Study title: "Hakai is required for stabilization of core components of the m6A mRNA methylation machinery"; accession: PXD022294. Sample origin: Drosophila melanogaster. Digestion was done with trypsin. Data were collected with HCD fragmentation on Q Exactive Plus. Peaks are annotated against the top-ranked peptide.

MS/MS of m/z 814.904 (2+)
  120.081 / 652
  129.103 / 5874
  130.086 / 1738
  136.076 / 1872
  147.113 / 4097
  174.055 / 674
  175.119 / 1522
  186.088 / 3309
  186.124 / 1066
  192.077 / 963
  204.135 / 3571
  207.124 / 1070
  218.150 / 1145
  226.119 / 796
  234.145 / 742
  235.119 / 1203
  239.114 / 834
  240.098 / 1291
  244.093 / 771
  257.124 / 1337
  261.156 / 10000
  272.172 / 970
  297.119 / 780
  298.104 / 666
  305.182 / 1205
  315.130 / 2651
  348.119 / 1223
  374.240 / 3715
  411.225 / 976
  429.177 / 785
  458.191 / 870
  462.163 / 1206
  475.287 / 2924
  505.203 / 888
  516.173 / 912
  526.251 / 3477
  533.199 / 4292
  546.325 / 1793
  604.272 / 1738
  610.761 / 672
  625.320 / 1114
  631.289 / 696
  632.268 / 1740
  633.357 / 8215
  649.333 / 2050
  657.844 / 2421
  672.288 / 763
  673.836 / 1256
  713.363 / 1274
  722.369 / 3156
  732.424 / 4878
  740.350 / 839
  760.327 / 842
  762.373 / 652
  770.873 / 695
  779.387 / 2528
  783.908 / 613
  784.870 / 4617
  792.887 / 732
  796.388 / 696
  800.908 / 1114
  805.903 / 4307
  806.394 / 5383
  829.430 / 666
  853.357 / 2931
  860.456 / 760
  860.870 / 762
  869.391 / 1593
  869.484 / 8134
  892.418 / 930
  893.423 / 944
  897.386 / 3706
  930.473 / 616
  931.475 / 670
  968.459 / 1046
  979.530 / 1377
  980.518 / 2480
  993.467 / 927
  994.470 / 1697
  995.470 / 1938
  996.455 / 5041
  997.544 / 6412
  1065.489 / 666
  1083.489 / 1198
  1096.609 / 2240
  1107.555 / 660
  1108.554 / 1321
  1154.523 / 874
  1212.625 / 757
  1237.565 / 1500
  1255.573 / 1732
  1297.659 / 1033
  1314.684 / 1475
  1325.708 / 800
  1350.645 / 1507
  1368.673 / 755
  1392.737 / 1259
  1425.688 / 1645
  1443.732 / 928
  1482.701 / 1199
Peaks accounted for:
147.11 y1 +K
204.14 y2 +G
261.16 y3 +G
374.24 y4 +L
475.29 y5 +T
546.33 y6 +A
633.36 y7 +S
732.42 y8 +V
869.48 y9 +H
997.54 y10 +Q
1096.61 y11 +V
1314.68 y12 +W(+31.99)
657.84 y12++
1443.73 y13 +E
722.37 y13++
779.39 y14++ +N
186.09 b2 +AN
315.13 b3 +E
533.20 b4 +W(+31.99)
632.27 b5 +V
760.33 b6 +Q
897.39 b7 +H
996.46 b8 +V
1083.49 b9 +S
1154.52 b10 +A
1255.57 b11 +T
1425.69 b13 +LG
1482.70 b14 +G
129.10 y1-H2O
130.09 y1-NH3
186.12 y2-H2O
979.53 y10-H2O
980.52 y10-NH3
1297.66 y12-NH3
649.33 y12-NH3++
713.36 y13-H2O++
770.87 y14-NH3++
297.12 b3-H2O
298.10 b3-NH3
516.17 b4-NH3
1237.57 b11-H2O
1350.65 b12-H2O
505.20 a4
604.27 a5
869.39 a7
968.46 a8
805.90 p-H2O++
806.39 p-NH3++
244.09 internal NE
348.12 internal EW(+31.99)
462.16 internal NEW(+31.99)
First choice: ANEW(+31.99)VQHVSATLGGK (good)
Protein: Alanine--tRNA ligase, cytoplasmic (AlaRS, Q9VLM8)
Location: 918-932
Neutral mass: 1627.793 Da
Order taken from the database: none